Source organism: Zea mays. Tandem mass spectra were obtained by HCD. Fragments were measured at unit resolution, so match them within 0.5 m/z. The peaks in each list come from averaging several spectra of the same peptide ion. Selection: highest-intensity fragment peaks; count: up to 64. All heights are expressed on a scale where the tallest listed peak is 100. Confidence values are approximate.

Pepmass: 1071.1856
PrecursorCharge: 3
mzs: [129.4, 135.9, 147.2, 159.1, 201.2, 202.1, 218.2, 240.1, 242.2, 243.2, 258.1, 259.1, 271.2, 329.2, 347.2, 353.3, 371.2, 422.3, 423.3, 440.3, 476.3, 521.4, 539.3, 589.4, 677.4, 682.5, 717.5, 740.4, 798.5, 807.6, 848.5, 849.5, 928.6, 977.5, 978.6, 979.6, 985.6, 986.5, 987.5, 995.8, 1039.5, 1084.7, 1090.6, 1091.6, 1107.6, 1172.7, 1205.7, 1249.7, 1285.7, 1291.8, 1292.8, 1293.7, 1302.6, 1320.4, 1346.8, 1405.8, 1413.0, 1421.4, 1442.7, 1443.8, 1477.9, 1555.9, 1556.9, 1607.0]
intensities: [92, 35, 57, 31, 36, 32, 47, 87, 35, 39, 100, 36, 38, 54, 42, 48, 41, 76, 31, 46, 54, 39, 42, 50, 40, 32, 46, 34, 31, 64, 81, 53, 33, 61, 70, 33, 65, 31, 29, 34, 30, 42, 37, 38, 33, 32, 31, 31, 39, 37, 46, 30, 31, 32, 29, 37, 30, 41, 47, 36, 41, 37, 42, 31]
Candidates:
1) EQISVLQLAHEDLQNSNSN[Deamidated]LEMQLEEAK | about even
2) EQISVLQLAHEDLQ[Deamidated]NSNSNLEMQLEEAK | less likely
3) EQISVLQLAHEDLQN[Deamidated]SNSNLEMQLEEAK | less likely
4) EQISVLQLAHEDLQNSN[Deamidated]SNLEMQLEEAK | less likely
Too few site-determining ions to place the modification firmly.
Annotated peaks, assuming the first: b2 at 258.1, b2-H2O at 240.1, y7 at 848.5, y26³⁺ at 985.6, y8 at 977.5, y1 at 147.2, y4 at 476.3, y7 isotope at 849.5, y5 at 589.4, b3-H2O at 353.3, y2 at 218.2, y6 at 717.5, b4-H2O at 440.3, y11 at 1292.8, b5-H2O at 539.3, y3 at 347.2, b3 at 371.2, y26²⁺ at 1477.9, y25²⁺ at 1421.4, y9 at 1090.6, b12²⁺ at 682.5, b7 at 798.5, y10 at 1205.7, y11 isotope at 1293.7, b12-NH3 at 1346.8